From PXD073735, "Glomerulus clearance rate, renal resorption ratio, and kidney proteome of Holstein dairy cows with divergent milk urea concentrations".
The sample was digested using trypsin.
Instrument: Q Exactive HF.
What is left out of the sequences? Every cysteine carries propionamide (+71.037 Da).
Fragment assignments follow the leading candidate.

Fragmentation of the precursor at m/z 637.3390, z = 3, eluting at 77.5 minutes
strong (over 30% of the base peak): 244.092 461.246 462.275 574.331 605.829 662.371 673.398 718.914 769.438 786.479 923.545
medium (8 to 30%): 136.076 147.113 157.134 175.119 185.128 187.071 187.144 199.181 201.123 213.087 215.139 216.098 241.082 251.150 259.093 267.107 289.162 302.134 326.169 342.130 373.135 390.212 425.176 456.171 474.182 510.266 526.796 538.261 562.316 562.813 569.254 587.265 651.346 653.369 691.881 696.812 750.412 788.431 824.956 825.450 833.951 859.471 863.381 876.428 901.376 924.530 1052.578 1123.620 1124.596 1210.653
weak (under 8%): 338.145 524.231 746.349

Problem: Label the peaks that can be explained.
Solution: 175.12 -> y1 +R, 289.16 -> y3 +GG, 390.21 -> y4 +T, 461.25 -> y5 +A, 574.33 -> y6 +I, 673.40 -> y7 +V, 786.48 -> y8 +I, 923.55 -> y9 +H, 462.28 -> y9^2, 1052.58 -> y10 +E, 526.80 -> y10^2, 1123.62 -> y11 +A, 562.32 -> y11^2, 1210.65 -> y12 +S, 605.83 -> y12^2, 662.37 -> y13^2 +L, 718.91 -> y14^2 +L, 769.44 -> y15^2 +T, 833.95 -> y16^2 +E, 244.09 -> b3 +GGE, 373.14 -> b4 +E, 474.18 -> b5 +T, 587.27 -> b6 +L, 653.37 -> y13-H2O^2, 824.96 -> y16-H2O^2, 825.45 -> y16-NH3^2, 456.17 -> b5-H2O, 569.25 -> b6-H2O, 216.10 -> a3, 157.13 -> internal IA-CO, 185.13 -> internal IA, 187.07 -> internal GE, 187.14 -> internal TL-CO, 201.12 -> internal LS, 215.14 -> internal TL, 241.08 -> internal EE-H2O, 251.15 -> internal HI, 259.09 -> internal EE, 267.11 -> internal EH, 338.15 -> internal AEH, 425.18 -> internal SAEH

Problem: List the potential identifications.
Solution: GGEETLLSAEHIVIATGGR
Match confidence: 99%
Other candidates: none close

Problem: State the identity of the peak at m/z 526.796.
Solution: The ion observed at m/z 526.796 is y10^2. It represents the last 10 residues (EHIVIATGGR), charge 2+.